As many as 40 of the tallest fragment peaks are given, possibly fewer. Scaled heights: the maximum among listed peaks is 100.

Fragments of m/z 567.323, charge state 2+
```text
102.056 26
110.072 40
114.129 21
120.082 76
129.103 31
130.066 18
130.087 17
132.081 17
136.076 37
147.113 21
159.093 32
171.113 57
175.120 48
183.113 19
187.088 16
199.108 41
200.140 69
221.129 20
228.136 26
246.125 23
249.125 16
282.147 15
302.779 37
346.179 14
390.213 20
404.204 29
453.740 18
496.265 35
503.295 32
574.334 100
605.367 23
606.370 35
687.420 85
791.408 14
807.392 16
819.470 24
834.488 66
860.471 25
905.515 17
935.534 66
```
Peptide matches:
#1 TPTFLALSQR - 99%
Molecular formula: C51H84N14O15
Bonds covered: 7 of 9
Annotation:
```text
102.056 26 (unknown)
110.072 40 (unknown)
114.129 21 (unknown)
120.082 76 (immonium F)
129.103 31 (unknown)
130.066 18 (unknown)
130.087 17 (unknown)
132.081 17 (unknown)
136.076 37 (unknown)
147.113 21 (unknown)
159.093 32 (unknown)
171.113 57 (a2)
175.120 48 (y1)
183.113 19 (unknown)
187.088 16 (unknown)
199.108 41 (b2)
200.140 69 (unknown)
221.129 20 (int(TF-CO))
228.136 26 (unknown)
246.125 23 (unknown)
249.125 16 (int(TF))
282.147 15 (b3-H2O)
302.779 37 (unknown)
346.179 14 (int(PTF))
390.213 20 (y3)
404.204 29 (unknown)
453.740 18 (unknown)
496.265 35 (unknown)
503.295 32 (y4)
574.334 100 (y5)
605.367 23 (unknown)
606.370 35 (unknown)
687.420 85 (y6)
791.408 14 (unknown)
807.392 16 (unknown)
819.470 24 (unknown)
834.488 66 (y7)
860.471 25 (unknown)
905.515 17 (unknown)
935.534 66 (y8)
```

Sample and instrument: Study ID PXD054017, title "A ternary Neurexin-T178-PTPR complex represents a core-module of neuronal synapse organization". Organisms in this study: Mus musculus and Rattus norvegicus. Protease: trypsin. Fragmentation: HCD.